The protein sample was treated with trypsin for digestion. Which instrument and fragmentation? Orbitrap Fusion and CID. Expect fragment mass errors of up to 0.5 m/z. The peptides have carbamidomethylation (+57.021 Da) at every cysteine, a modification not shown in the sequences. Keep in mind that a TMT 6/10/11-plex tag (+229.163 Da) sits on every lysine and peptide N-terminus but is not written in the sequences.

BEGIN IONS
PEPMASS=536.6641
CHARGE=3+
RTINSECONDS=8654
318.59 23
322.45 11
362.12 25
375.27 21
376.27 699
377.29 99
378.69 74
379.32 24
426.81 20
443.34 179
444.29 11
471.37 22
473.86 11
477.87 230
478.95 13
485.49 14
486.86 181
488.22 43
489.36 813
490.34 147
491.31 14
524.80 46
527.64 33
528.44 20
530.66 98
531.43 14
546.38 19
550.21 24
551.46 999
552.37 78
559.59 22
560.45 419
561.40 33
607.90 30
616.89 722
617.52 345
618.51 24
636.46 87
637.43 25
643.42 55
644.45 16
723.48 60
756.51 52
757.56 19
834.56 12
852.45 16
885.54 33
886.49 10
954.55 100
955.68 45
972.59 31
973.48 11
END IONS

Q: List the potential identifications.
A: AALSALESFLK
How sure: confident, 99%
Next best: none

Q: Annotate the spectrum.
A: 376.27 is y1, 377.29 is y1 13C, 378.69 is b6++, 443.34 is b7++, 471.37 is y2-H2O, 477.87 is b8-H2O++, 486.86 is b8++, 489.36 is y2, 490.34 is y2 13C, 530.66 is precursor-H2O+++, 551.46 is b9-H2O++, 560.45 is b9++, 607.90 is b10-H2O++, 616.89 is b10++, 636.46 is y3, 637.43 is y3 13C, 643.42 is b5, 644.45 is b5 13C, 723.48 is y4, 756.51 is b6, 757.56 is b6 13C, 885.54 is b7, 886.49 is b7 13C, 954.55 is b8-H2O, 955.68 is b8-H2O 13C, 972.59 is b8, 973.48 is b8 13C

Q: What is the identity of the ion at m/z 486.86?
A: m/z 486.86 = b8++; the first 8 residues (AALSALES), charge 2+.

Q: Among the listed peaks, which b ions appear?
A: b5, b6, b7, b8, b9 and b10.

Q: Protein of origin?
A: DNA-dependent protein kinase catalytic subunit (PRKDC, P78527), residues 311 to 321.